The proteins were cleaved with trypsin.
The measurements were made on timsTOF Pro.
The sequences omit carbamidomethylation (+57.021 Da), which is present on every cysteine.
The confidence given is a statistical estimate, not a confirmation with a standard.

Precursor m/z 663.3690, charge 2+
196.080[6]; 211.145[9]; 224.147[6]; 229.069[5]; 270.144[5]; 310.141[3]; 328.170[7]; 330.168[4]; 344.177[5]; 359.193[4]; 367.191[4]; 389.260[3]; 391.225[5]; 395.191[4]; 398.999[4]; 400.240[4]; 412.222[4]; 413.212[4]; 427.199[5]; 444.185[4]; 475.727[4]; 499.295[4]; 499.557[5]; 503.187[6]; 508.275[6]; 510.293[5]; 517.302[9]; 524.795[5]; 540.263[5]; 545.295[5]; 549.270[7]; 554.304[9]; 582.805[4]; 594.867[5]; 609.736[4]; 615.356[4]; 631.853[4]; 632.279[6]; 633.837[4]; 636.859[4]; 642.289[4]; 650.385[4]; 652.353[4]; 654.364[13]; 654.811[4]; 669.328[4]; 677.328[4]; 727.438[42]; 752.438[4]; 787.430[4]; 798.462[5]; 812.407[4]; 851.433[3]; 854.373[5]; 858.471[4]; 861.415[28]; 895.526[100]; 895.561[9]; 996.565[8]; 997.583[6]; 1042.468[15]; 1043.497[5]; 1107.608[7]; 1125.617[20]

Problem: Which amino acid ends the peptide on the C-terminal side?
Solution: Residue: lysine (K).

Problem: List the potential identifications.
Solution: SLETPAPIEGLAK
ID confidence: confident, 99%

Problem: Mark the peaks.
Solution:
y(5)	517.302
y(7) +PI	727.438
y(8) +A	798.462
y(9) +P	895.526
y(10) +T	996.565
y(11) +E	1125.617
b(3) +SLE	330.168
y(5)-18	499.295
y(8)-17^2+	391.225
y(11)-18	1107.608
y(11)-18^2+	554.304
parent-18^2+	654.364
internal PI	211.145
internal TPA	270.144
internal PAPIE	508.275
internal PIEGL	510.293

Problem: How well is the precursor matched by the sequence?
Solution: With a calculated m/z of 663.3692, the error comes to -0.3 ppm.